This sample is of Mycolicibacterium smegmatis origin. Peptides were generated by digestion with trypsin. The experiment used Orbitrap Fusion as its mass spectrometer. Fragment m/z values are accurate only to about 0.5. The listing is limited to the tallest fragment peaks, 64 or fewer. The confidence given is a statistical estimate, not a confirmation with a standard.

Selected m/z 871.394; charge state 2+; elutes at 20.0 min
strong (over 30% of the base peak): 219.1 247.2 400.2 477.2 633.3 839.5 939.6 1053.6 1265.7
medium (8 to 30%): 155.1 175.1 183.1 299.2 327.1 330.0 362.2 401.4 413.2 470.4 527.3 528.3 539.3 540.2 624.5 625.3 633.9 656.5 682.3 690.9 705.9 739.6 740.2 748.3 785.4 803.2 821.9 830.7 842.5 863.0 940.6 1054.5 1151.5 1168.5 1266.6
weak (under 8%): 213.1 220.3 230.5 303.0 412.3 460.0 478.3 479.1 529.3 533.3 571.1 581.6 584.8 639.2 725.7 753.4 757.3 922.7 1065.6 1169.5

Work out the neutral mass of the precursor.
It is 1740.773 Da, since (m/z − 1.00728) × 2 gives that value.

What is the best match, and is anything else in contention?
{"M(+15.99)VDDPDNPGEQKPQR": "very strong"}

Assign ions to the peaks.
175.1 -> y1, 219.1 -> a2, 247.2 -> b2, 362.2 -> b3, 400.2 -> y3, 401.4 -> y3+i, 470.4 -> y8^2, 477.2 -> b4, 478.3 -> b4+i, 527.3 -> y9^2, 528.3 -> y4, 529.3 -> y4+i, 584.8 -> y10^2, 624.5 -> y11-H2O^2, 633.3 -> y11^2, 656.5 -> y5, 690.9 -> y12^2, 739.6 -> y13-H2O^2, 785.4 -> y6, 842.5 -> y7, 939.6 -> y8, 940.6 -> y8+i, 1053.6 -> y9, 1054.5 -> y9+i, 1168.5 -> y10, 1169.5 -> y10+i, 1265.7 -> y11, 1266.6 -> y11+i

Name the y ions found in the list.
y1, y3, y4, y5, y6, y7, y8, y9, y10, y11 and y12.